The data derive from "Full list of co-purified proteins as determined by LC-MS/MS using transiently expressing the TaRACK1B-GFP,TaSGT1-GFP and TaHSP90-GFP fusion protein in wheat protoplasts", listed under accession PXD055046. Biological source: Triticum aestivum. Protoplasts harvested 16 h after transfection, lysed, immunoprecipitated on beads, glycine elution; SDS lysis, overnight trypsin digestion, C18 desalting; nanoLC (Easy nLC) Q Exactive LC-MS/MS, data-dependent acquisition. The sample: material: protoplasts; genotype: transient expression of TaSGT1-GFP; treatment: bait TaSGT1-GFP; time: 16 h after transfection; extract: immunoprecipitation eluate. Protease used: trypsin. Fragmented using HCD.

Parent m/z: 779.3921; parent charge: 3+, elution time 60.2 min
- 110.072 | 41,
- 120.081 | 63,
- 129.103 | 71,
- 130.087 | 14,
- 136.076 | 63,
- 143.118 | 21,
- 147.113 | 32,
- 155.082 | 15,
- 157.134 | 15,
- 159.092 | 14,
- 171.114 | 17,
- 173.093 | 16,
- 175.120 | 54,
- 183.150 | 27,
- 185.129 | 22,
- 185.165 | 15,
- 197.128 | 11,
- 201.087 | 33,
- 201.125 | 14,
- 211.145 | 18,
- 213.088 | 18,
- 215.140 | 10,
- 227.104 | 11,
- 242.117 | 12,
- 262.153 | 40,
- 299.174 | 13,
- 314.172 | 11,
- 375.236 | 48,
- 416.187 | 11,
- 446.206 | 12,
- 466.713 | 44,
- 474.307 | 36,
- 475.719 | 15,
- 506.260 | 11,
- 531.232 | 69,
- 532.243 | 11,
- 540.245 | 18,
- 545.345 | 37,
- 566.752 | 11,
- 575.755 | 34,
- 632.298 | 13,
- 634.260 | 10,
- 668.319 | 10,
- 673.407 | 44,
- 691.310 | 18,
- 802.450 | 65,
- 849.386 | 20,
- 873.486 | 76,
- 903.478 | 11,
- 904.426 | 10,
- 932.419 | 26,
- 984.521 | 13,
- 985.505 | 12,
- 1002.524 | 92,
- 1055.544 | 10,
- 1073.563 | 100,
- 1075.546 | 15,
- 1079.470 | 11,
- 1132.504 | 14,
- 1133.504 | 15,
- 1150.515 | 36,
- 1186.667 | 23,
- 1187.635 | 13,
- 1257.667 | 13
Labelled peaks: a2 143.118; internal AT-H2O 155.082; internal AL-CO 157.134; b2 171.114; internal AT 173.093; y1 175.120; internal AL 185.129; internal EA 201.087; internal LS 201.125; y2 262.153; b3 299.174; internal EAL 314.172; y3 375.236; b4 446.206; y4 474.307; y5 545.345; y6 673.407; b7 691.310; y7 802.450; b9 849.386; y8 873.486; b10-H2O 932.419; y9-H2O 984.521; y9-NH3 985.505; y9 1002.524; y10-H2O 1055.544; y10 1073.563; b11 1079.470; b12-H2O 1132.504; b12-NH3 1133.504; b12 1150.515; y11 1186.667; y12 1257.667
Sequence: LGQM[Oxidation]SSASATEALAEAEQAVLSR (90%)
Modified residues: oxidation on M4
Chemical formula: C95H162N28O38S
Neutral mass: 2335.154 Da
Residues the ladder does not order: L1-G2, S5-A7, S8-A9, T10-E11